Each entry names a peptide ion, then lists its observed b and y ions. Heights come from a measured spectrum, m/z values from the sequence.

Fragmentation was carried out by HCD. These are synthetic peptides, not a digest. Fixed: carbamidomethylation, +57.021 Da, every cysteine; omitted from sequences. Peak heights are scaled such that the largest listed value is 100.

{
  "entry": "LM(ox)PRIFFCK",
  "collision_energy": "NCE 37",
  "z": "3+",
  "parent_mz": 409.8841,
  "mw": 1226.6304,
  "ms2": [[147.113, 85, "y1"], [261.127, 12, "b2"], [307.143, 100, "y2"], [435.736, 6, "y6++"], [454.212, 23, "y3"], [484.263, 49, "y7++"], [557.780, 7, "y8++"], [601.280, 13, "y4"], [627.365, 5, "b5"], [714.364, 6, "y5"], [870.465, 6, "y6"], [967.518, 4, "y7"]]
}

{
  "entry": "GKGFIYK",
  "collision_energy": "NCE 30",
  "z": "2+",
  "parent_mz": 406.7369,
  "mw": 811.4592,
  "ms2": [[147.113, 60, "y1"], [186.124, 33, "b2"], [310.176, 58, "y2"], [378.226, 9, "y6++"], [423.260, 14, "y3"], [503.298, 10, "b5"], [627.350, 100, "y5"]]
}

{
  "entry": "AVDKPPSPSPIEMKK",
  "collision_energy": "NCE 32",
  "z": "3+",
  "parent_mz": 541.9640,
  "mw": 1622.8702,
  "ms2": [[147.113, 45, "y1"], [171.113, 44, "b2"], [275.208, 18, "y2"], [286.140, 10, "b3"], [373.217, 25, "y6++"], [406.248, 9, "y3"], [535.291, 8, "y4"], [605.829, 100, "y11++"], [648.375, 11, "y5"], [669.876, 19, "y12++"], [695.372, 27, "b7"], [727.390, 23, "y13++"], [745.428, 47, "y6"], [832.460, 10, "y7"], [929.512, 17, "y8"], [1113.597, 11, "y10"], [1210.650, 7, "y11"]]
}